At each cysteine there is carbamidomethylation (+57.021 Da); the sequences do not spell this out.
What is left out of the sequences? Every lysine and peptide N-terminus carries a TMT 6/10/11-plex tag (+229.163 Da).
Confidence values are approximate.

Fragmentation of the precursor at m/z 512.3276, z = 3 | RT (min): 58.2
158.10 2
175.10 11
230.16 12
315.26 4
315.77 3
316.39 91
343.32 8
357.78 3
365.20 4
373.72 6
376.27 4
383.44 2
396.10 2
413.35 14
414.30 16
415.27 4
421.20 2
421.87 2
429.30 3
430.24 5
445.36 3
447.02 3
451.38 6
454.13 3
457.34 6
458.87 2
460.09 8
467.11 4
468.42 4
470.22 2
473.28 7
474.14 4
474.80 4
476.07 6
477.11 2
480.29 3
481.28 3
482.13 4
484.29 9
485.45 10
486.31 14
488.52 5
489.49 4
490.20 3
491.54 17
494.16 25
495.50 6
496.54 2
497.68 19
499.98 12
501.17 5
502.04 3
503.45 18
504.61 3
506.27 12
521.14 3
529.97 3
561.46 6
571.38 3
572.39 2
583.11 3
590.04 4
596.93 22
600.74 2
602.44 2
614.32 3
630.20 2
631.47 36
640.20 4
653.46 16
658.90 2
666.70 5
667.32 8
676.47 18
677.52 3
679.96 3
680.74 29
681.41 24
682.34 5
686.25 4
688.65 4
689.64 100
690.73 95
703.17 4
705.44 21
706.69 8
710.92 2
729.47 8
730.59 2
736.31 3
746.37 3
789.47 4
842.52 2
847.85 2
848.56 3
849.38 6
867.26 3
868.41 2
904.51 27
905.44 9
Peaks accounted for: 175.10 y(1) +R, 631.47 y(3) +KV, 316.39 y(3)++, 596.93 y(8)++, 343.32 b(1) +L, 414.30 b(2) +A, 676.47 b(4) +VY, 789.47 b(5) +I, 904.51 b(6) +D, 680.74 b(8)++ +KV, 315.26 a(1), 485.45 a(3), 415.27 b(2) 13C, 677.52 b(4) 13C, 905.44 b(6) 13C
Proposed peptide: LAVYIDKVR (98%)
Modifications: only the fixed ones
Calculated monoisotopic mass: 1533.9648 Da
Error: -2.5 ppm
Matched intensity: 30%
Bond coverage: 6 of 8
Taxon: Mus musculus
Neutral mass: 1533.961 Da

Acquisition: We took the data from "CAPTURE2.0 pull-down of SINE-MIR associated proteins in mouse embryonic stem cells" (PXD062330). Organism of origin: Mus musculus. The study asks which proteins associate with MIR (a SINE transposable element family) in mouse embryonic stem cells. Cell lines expressing biotinylated dCas9 with MIR-targeting sgRNAs were used for CAPTURE2.0 biotin pull-down, and the captured proteins were quantified by TMT-labelled mass spectrometry, with the conditions multiplexed in one run. Sample conditions: strain: embryonic stem cells; material: cells; extract: CAPTURE2.0 biotin pull-down (biotinylated dCas9 with MIR-targeting sgRNAs). The protein sample was treated with trypsin for digestion. The instrument in this experiment was Orbitrap Eclipse; ions were fragmented by CID. Fragment m/z values are accurate only to about 0.5.